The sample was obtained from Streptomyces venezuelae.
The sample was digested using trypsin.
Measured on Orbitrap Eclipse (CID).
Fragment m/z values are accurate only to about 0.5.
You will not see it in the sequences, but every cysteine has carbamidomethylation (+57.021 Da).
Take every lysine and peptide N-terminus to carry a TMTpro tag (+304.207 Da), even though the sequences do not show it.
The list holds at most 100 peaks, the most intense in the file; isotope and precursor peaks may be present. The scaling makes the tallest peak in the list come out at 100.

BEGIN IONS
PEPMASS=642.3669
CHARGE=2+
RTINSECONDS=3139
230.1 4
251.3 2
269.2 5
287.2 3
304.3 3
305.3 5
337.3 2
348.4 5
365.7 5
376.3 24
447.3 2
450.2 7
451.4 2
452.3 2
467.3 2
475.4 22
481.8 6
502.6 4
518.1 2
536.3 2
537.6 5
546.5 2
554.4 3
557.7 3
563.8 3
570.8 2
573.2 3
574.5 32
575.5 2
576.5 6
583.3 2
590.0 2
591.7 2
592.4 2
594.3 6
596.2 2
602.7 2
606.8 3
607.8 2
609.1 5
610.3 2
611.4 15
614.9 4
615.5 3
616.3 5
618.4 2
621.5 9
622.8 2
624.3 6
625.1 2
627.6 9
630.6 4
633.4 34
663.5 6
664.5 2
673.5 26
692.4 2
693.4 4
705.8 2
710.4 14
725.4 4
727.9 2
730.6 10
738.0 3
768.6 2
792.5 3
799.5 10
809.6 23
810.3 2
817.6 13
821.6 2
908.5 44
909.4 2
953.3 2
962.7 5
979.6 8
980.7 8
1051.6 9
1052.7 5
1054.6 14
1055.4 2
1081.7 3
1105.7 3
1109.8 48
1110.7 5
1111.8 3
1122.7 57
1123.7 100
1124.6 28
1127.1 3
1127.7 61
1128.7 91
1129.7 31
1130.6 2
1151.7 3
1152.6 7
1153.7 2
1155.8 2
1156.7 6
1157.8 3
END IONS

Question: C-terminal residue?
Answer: Arginine, i.e. R.

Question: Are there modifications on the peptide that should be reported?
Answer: No, none.

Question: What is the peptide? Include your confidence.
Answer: AVVVGSYER - 99%

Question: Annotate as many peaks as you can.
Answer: y2 at 304.3; a1 at 348.4; b1 at 376.3; y3 at 467.3; b2 at 475.4; a3 at 546.5; y4 at 554.4; b3 at 574.5; b3 iso1 at 575.5; y5-NH3 at 594.3; y5 at 611.4; p-H2O^2 at 633.4; b4 at 673.5; y6-NH3 at 693.4; y6 at 710.4; b5 at 730.6; y7-NH3 at 792.5; b6-H2O at 799.5; y7 at 809.6; b6 at 817.6; y8 at 908.5; y8 iso1 at 909.4; b7-H2O at 962.7; a8 at 1081.7; b8 at 1109.8; b8 iso1 at 1110.7

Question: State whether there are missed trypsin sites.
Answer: The peptide contains none.

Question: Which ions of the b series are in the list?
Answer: b1, b2, b3, b4, b5, b6 and b8.

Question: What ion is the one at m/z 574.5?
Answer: It is b3 at m/z 574.5: the first 3 residues (AVV), charge 1+.

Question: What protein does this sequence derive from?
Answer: Transcriptional regulator (DEJ46_32650, A0A5P2B0H7), residues 37 to 45; number of other genes with the same peptide: 3.